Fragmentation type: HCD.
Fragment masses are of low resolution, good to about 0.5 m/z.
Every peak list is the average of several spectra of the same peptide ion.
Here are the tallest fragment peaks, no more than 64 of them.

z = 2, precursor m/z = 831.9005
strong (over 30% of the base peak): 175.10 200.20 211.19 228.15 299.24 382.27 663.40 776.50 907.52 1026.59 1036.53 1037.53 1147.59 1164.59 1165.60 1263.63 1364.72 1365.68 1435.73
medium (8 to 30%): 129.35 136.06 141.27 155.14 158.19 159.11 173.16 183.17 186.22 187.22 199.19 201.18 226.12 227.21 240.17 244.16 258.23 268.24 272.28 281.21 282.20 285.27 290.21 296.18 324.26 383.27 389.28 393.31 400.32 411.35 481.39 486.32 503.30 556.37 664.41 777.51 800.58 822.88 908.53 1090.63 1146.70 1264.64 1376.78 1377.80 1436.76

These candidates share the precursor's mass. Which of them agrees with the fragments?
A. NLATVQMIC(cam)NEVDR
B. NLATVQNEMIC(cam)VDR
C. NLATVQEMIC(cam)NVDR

It is C, NLATVQEMIC(cam)NVDR. Matched b and y ions: 11 for A, 11 for B and 15 for C.

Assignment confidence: near certain
Marked peaks:
1164.59  y9
228.15  b2
200.20  a2
1036.53  y8
1364.72  y11
907.52  y7
175.10  y1
1263.63  y10
663.40  y5
1165.60  y9+i
299.24  b3
1435.73  y12
382.27  b4-18
1147.59  y9-17
776.50  y6
211.19  b2-17
1037.53  y8+i
1365.68  y11+i
1264.64  y10+i
1436.76  y12+i
400.32  b4
282.20  b3-17
908.53  y7+i
503.30  y4
481.39  b5-18
822.88  precursor-18^2
158.19  y1-17
389.28  y3
777.51  y6+i
281.21  b3-18
664.41  y5+i
290.21  y2
486.32  y4-17
272.28  y2-18